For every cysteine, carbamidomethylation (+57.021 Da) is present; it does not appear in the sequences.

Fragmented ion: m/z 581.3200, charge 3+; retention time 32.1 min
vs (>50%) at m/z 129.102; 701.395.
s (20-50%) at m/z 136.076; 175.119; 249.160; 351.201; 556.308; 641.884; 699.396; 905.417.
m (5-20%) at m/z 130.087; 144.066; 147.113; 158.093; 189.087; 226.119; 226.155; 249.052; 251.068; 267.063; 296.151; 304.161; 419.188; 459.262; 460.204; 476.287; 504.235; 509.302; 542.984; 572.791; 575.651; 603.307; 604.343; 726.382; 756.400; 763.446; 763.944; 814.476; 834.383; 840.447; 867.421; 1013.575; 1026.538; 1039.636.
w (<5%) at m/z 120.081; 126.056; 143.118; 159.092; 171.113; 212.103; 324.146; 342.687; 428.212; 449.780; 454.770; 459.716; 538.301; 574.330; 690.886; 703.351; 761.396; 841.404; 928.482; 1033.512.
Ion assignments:
175.119 y1 +R
476.287 y4 +TLS
604.343 y5 +Q
701.395 y6 +P
351.201 y6^2+
814.476 y7 +L
1039.636 y9 +PK
641.884 y11^2+ +SR
699.396 y12^2+ +D
763.446 y13^2+ +K
509.302 y13^3+
542.984 y14^3+ +T
460.204 b4
928.482 b8
158.093 y1-NH3
459.262 y4-NH3
342.687 y6-NH3^2+
690.886 y12-NH3^2+
189.087 a2
575.651 parent-NH3^3+
763.944 y13^2+ iso1
Best hit: DTKDSRPKLPQTLSR 0.90
Molecular formula: C73H128N24O25
Backbone bonds with an ion: 10 of 14
Source protein: Anterior gradient protein 2 homolog (AGR2, O95994)
Position in protein: 32-46
Organism: Homo sapiens
Neutral mass: 1740.938 Da
Order taken from the database: S5-R6, P7-K8, T12-S14

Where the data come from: The sample originates from Homo sapiens. Sample conditions: material: colon mucosa biopsy (sigmoid); clinical group: ulcerative colitis (non-inflamed tissue); method: nanoLC C18, Q Exactive Plus, positive DDA, label-free. Digested with trypsin. Fragmentation mode: HCD.